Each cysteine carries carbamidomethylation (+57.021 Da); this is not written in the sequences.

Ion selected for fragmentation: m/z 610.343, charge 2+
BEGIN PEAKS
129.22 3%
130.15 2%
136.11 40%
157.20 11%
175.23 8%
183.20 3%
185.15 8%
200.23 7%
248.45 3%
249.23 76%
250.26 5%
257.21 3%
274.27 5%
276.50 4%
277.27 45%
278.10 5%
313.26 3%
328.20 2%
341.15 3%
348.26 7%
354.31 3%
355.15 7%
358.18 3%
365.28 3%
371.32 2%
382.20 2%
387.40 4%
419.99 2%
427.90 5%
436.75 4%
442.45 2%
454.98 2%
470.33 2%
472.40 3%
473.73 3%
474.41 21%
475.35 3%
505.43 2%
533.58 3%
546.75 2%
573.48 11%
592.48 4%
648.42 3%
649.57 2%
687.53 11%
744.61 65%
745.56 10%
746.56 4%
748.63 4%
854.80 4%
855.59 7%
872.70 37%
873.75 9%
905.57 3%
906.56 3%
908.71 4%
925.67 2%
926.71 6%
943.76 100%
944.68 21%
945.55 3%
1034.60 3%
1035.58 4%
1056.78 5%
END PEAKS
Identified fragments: {"y1-H2O": 157.20, "y1": 175.23, "a2": 249.23, "y2-NH3": 257.21, "y2": 274.27, "b2": 277.27, "b3": 348.26, "y3": 387.40, "y9++": 472.40, "y4": 474.41, "y4 iso1": 475.35, "a5": 505.43, "y5": 573.48, "y6": 687.53, "y7": 744.61, "y7 iso1": 745.56, "y8-NH3": 855.59, "y8": 872.70, "y8 iso1": 873.75, "y9-H2O": 925.67, "y9-NH3": 926.71, "y9": 943.76, "y9 iso1": 944.68, "y10": 1056.78}
Assignment: YLAQGNVSLVR
Estimated probability: 99%
PTMs: none; Chemical formula: C54H90N16O16; Monoisotopic mass: 1218.6721 Da; Explained intensity: 73%; Cleavages seen: 10 of 10; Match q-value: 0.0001; From protein: Glycerol-3-phosphate dehydrogenase (DR_1019, Q9RVK8); Protein positions: 74-84; Neutral mass: 1218.671 Da

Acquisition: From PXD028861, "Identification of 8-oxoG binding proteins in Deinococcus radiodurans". Sampled organism(s): Deinococcus radiodurans R1 = ATCC 13939 = DSM 20539. Sample conditions: strain: R1 (ATCC 13939); material: whole-cell lysate; genotype: wild type; treatment: 8-oxoG-modified RNA bait; medium: TGY; time: harvested at OD600 0.8; extract: RNA affinity pull-down eluate. Peptides were generated by digestion with trypsin. Fragmented by HCD. The fragment scans are low resolution (about ±0.5 m/z).